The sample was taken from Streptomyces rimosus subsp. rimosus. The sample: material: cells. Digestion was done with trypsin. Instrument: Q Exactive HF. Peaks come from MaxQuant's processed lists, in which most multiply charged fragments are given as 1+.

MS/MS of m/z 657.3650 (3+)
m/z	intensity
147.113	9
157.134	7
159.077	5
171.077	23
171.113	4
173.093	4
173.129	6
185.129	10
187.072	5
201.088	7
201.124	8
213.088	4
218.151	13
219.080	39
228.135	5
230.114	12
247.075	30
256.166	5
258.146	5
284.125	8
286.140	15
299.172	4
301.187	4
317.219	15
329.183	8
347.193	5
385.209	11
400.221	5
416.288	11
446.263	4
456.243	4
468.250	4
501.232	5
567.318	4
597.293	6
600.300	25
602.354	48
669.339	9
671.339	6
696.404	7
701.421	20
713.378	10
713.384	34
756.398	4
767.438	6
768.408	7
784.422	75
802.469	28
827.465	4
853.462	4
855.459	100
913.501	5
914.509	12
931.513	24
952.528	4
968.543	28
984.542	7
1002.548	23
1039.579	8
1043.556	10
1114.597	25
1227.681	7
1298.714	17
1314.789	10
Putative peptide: KDADAVLAALAETVGEVVAK (prob. 0.99)
Elemental formula: C86H148N22O30
Error: -0.0 ppm
Explained intensity: 64%
Bonds covered: 14 of 19
Peak assignments: 147.113 [y1], 157.134 [int. LA-CO], 159.077 [int. DA-CO], 171.113 [int. AV], 173.093 [int. AE-CO], 185.129 [int. LA], 187.072 [int. DA], 201.088 [int. AE], 201.124 [y2-NH3], 218.151 [y2], 256.166 [int. LAA], 258.146 [int. TVG], 286.140 [int. DAV], 317.219 [y3], 385.209 [int. ALAE], 416.288 [y4], 501.232 [b5], 600.300 [b6], 602.354 [y6], 701.421 [y7], 713.384 [b7], 784.422 [b8], 802.469 [y8], 827.465 [a9], 855.459 [b9], 913.501 [y9-H2O], 931.513 [y9], 968.543 [b10], 984.542 [y10-H2O], 1002.548 [y10], 1039.579 [b11]